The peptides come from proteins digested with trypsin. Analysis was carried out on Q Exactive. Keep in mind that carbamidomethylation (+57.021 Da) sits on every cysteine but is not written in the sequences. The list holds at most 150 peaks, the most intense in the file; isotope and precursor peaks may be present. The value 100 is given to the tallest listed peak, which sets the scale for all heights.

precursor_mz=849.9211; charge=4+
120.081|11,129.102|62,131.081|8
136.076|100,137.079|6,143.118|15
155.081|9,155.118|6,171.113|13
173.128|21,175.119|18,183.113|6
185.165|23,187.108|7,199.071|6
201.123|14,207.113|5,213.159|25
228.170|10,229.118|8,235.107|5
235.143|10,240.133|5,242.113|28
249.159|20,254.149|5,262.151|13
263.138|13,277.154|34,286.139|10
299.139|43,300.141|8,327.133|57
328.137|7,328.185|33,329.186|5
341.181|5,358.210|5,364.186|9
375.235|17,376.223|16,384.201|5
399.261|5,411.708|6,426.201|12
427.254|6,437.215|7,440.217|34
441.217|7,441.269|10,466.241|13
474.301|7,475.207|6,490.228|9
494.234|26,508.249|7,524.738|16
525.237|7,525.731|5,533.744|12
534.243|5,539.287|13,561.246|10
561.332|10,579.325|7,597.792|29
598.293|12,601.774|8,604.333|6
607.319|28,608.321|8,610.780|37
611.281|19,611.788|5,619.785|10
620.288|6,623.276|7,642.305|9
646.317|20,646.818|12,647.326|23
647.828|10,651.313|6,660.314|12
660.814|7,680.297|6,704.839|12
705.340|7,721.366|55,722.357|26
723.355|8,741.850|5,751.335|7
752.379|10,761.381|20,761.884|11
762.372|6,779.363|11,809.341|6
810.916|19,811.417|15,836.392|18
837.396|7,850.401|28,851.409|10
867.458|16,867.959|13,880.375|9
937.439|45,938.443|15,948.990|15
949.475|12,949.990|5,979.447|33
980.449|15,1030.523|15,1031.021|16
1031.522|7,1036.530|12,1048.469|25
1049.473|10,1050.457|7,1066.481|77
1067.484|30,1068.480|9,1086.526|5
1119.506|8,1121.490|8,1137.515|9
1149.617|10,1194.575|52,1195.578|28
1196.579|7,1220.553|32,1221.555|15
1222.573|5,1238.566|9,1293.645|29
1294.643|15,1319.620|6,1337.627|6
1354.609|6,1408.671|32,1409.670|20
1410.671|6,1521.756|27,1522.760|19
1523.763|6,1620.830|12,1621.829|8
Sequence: VADAHLDGAESATVYYLVLDVKETDCSVLSR
Assignment confidence: 0.99
Modifications: only the fixed ones
Elemental formula: C147H234N38O52S
Precursor mass error: -0.1 ppm
Intensity explained: 81%
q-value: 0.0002
Neutral mass: 3395.655 Da
Residues whose order the peaks leave open: V1-A2, A4-H5, D7-G8, A9-E10, K22-E23
Assigned peaks: {"136.076": "immonium Y", "137.079": "immonium Y M+1", "143.118": "a2", "171.113": "b2", "173.128": "int. TV-CO", "175.119": "y1", "183.113": "int. TV-H2O", "185.165": "int. LV-CO", "187.108": "int. SV", "201.123": "int. TV", "213.159": "int. LV", "228.170": "int. VK", "229.118": "int. LD", "235.143": "int. VY-CO", "249.159": "int. YL-CO", "262.151": "y2", "263.138": "int. VY", "277.154": "int. YL", "286.139": "b3", "299.139": "int. YY-CO", "300.141": "int. YY-CO M+1", "327.133": "int. YY", "328.137": "int. YY M+1", "328.185": "int. VLD", "329.186": "int. VLD M+1", "358.210": "y3-NH3", "364.186": "int. TVY", "375.235": "y3", "376.223": "int. YLV", "426.201": "int. VYY", "427.254": "int. VLDV", "437.215": "int. DAHL", "440.217": "int. YYL", "441.217": "int. YYL M+1", "441.269": "int. LVLD", "466.241": "a5", "474.301": "y4", "490.228": "b10 2+", "494.234": "b5", "524.738": "b11-H2O 2+", "525.237": "b11-H2O 2+ M+1", "533.744": "b11 2+", "534.243": "b11 2+ M+1", "539.287": "int. VYYL", "561.332": "y5", "579.325": "a6", "597.792": "y10 2+", "598.293": "y10 2+ M+1", "607.319": "b6", "608.321": "b6 M+1", "610.780": "b13-H2O 2+", "611.281": "b13-H2O 2+ M+1", "611.788": "b13-H2O 2+ M+2", "619.785": "b13 2+", "620.288": "b13 2+ M+1", "647.326": "y11 2+", "647.828": "y11 2+ M+1", "660.314": "b14-H2O 2+", "660.814": "b14-H2O 2+ M+1", "704.839": "y12 2+", "705.340": "y12 2+ M+1", "721.366": "y6", "741.850": "b15-H2O 2+", "752.379": "y13-H2O 2+", "761.381": "y13 2+", "761.884": "y13 2+ M+1", "779.363": "b8", "810.916": "y14 2+", "811.417": "y14 2+ M+1", "836.392": "y7", "837.396": "y7 M+1", "867.458": "y15 2+", "867.959": "y15 2+ M+1", "937.439": "y8", "938.443": "y8 M+1", "948.990": "y16 2+", "979.447": "b10", "980.449": "b10 M+1", "1030.523": "y17 2+", "1031.021": "y17 2+ M+1", "1031.522": "y17 2+ M+2", "1048.469": "b11-H2O", "1049.473": "b11-H2O M+1", "1066.481": "b11", "1067.484": "b11 M+1", "1068.480": "b11 M+2", "1119.506": "b12-H2O", "1137.515": "b12", "1194.575": "y10", "1195.578": "y10 M+1", "1196.579": "y10 M+2", "1220.553": "b13-H2O", "1221.555": "b13-H2O M+1", "1238.566": "b13", "1293.645": "y11", "1294.643": "y11 M+1", "1319.620": "b14-H2O", "1337.627": "b14", "1408.671": "y12", "1409.670": "y12 M+1", "1410.671": "y12 M+2", "1521.756": "y13", "1522.760": "y13 M+1", "1523.763": "y13 M+2", "1620.830": "y14", "1621.829": "y14 M+1"}